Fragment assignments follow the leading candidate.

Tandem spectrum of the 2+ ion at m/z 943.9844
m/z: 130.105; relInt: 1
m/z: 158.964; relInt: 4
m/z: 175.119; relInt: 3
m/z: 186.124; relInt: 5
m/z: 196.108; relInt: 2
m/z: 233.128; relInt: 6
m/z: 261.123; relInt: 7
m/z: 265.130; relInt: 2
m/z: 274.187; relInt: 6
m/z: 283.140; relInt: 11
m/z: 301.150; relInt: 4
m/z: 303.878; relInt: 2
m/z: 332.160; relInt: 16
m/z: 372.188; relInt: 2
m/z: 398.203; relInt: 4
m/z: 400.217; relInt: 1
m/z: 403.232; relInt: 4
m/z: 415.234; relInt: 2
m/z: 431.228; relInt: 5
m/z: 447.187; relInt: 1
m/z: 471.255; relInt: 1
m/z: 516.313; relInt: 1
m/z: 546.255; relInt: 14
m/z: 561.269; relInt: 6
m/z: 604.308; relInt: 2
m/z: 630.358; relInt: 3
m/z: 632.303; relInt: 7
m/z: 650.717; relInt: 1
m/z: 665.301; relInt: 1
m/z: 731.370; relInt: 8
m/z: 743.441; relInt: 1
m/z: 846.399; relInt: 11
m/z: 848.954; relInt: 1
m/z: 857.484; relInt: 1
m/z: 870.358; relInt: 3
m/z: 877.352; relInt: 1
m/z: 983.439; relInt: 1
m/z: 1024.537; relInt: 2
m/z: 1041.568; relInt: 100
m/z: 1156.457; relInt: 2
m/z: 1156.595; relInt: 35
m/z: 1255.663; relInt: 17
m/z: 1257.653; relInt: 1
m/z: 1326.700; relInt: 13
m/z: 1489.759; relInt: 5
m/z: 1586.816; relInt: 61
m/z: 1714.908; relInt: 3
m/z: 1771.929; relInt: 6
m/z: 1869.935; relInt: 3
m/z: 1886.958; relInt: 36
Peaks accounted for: 175.12 y1; 274.19 y2; 403.23 y3; 516.31 y4; 630.36 y5; 743.44 y6; 857.48 y7; 1041.57 y9; 1156.60 y10; 1255.66 y11; 1326.70 y12; 1489.76 y13; 1586.82 y14; 1714.91 y15; 1771.93 y16; 301.15 b3; 398.20 b4; 561.27 b5; 632.30 b6; 731.37 b7; 846.40 b8; 1024.54 y9-NH3; 848.95 y15-H2O++; 283.14 b3-H2O; 604.31 a6; 1886.96 p; 186.12 int. GK; 233.13 int. PY-CO; 261.12 int. PY; 332.16 int. PYA; 431.23 int. PYAV; 546.26 int. PYAVD
Sequence: DGKPYAVDPSNLNIEVR (99%)
Calculated mass: 1885.9534 Da; Precursor mass error: +0.5 ppm; Matched intensity: 93%; Bond coverage: 15 of 16; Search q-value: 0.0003; Protein match: Uncharacterized protein (NCAV_1579, A0A2K5AT13); Species: Candidatus Nitrosocaldus; Neutral mass: 1885.954 Da

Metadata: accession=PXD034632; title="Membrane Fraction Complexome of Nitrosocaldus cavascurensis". The biological source of the sample is Candidatus Nitrosocaldus cavascurensis. Experimental condition: material: cell membrane fraction; medium: freshwater medium with 1 mM ammonium chloride and 1 mM pyruvate; setting: bioreactor batch culture at 68 °C, pH 7.0; extract: n-dodecyl-beta-D-maltoside solubilized membrane proteins, blue-native PAGE gel bands. Digest: trypsin. Instrument = Q Exactive HF. Fragment m/z values are singly charged equivalents where a charge could be assigned, and as recorded otherwise.